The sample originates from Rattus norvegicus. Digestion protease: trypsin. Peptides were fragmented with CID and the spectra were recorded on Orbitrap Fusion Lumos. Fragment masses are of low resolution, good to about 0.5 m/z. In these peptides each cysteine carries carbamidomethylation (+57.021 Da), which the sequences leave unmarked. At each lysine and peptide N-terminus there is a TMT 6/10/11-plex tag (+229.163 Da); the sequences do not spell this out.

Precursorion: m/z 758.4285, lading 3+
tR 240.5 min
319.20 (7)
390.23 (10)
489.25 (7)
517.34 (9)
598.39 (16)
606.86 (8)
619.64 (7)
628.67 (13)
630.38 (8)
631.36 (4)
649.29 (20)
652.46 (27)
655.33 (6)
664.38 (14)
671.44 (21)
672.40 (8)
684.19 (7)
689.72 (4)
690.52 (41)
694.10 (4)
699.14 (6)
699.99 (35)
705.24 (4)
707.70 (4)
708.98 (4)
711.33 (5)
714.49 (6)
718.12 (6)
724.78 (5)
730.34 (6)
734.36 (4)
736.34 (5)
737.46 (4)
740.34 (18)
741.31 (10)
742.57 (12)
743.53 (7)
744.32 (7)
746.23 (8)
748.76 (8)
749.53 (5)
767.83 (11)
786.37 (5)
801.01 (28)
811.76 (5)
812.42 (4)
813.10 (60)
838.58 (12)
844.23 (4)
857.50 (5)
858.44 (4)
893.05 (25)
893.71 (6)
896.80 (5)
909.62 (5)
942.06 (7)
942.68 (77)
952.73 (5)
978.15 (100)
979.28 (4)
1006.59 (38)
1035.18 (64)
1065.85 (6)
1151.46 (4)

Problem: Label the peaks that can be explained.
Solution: 319.20 (y3), 390.23 (y4), 489.25 (y5), 628.67 (b4), 649.29 (y6), 664.38 (b8(2+)), 699.99 (b9(2+)), 813.10 (b11(2+)), 893.05 (b12(2+)), 909.62 (y15(2+)), 942.68 (b13(2+)), 978.15 (b14(2+)), 1006.59 (b15(2+)), 1035.18 (b16(2+))

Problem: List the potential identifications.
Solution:
1. LLGDQKVDAILCVAGGW, secure, 99%

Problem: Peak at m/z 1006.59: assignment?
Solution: m/z: 1006.59 | Ion: b15(2+) | Description: the first 15 residues (LLGDQKVDAILCVAG), charge 2+

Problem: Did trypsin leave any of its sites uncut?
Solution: 1 in total, after K6.

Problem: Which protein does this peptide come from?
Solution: Dihydropteridine reductase (Qdpr, P11348), residues 71 to 87.

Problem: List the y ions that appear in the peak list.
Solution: y3, y4, y5, y6 and y15.